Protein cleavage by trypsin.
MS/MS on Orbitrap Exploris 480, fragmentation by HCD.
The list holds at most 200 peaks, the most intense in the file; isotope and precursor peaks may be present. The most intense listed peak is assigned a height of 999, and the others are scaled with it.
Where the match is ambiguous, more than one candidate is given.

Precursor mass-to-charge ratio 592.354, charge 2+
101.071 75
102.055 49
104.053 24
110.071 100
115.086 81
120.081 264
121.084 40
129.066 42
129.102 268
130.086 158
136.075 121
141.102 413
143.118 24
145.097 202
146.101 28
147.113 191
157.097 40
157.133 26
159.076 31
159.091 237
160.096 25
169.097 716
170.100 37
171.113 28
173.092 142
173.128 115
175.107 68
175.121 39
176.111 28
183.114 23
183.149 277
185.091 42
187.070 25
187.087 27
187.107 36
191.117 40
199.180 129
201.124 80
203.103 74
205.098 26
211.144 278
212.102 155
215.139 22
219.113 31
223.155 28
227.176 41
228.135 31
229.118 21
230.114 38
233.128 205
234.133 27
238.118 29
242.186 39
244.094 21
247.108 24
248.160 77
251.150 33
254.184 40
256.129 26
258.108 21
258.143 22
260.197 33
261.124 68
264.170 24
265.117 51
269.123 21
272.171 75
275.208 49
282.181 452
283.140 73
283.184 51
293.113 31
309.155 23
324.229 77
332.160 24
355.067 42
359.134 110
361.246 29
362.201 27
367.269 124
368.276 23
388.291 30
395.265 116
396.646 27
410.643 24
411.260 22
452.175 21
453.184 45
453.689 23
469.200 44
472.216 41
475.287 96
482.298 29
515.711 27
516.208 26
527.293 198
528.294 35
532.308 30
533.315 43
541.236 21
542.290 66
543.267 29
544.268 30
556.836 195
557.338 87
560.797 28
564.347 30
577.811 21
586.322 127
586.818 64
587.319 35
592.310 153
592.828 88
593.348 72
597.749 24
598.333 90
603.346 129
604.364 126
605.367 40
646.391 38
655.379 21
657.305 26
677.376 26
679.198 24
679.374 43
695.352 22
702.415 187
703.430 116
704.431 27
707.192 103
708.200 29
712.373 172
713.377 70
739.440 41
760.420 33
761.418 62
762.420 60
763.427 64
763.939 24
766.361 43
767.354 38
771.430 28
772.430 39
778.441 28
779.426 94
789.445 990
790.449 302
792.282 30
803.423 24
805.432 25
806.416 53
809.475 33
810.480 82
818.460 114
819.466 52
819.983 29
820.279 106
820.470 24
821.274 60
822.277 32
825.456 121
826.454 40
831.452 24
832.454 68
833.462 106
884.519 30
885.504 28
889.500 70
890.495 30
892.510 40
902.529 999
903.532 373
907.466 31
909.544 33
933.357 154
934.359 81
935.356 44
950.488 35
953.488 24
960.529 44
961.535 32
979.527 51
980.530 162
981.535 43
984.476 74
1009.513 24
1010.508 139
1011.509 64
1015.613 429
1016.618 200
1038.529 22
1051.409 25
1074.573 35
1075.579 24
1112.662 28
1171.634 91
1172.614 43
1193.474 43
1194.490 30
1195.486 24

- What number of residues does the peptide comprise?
  The peptide is 11 residues long.

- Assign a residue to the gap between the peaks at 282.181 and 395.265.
  The gap is 113.084, which matches leucine or isoleucine (L/I), residue mass 113.084.

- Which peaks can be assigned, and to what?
  101.071: immonium Q, 129.102: y1-H2O, 130.086: y1-NH3, 141.102: a2, 147.113: y1, 169.097: b2, 170.100: b2 13C, 173.128: int. IS-CO, 183.114: int. IS-H2O, 183.149: int. PI-CO, 187.107: int. SV, 199.180: int. II-CO, 201.124: int. IS, 211.144: int. PI, 215.139: int. LT, 227.176: int. II, 228.135: int. VQ, 248.160: y2, 254.184: a3, 264.170: b3-H2O, 282.181: b3, 283.184: b3 13C, 324.229: int. PII, 361.246: y3, 367.269: a4, 368.276: a4 13C, 395.265: b4, 411.260: int. PIIS, 475.287: y4, 482.298: b5, 556.836: y10++, 557.338: y10++ 13C, 586.322: y5-NH3, 603.346: y5, 702.415: y6, 771.430: y7-H2O, 789.445: y7, 790.449: y7 13C, 884.519: y8-H2O, 885.504: y8-NH3, 902.529: y8, 903.532: y8 13C, 1015.613: y9, 1016.618: y9 13C, 1112.662: y10

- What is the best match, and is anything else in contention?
  #1 APIISVQNLTK | 0.99
Looks chimeric with: TTFADLGLSQK (2+), giving 203.103: b2, 362.201: y3, 532.308: y5, 760.420: y7, 831.452: y8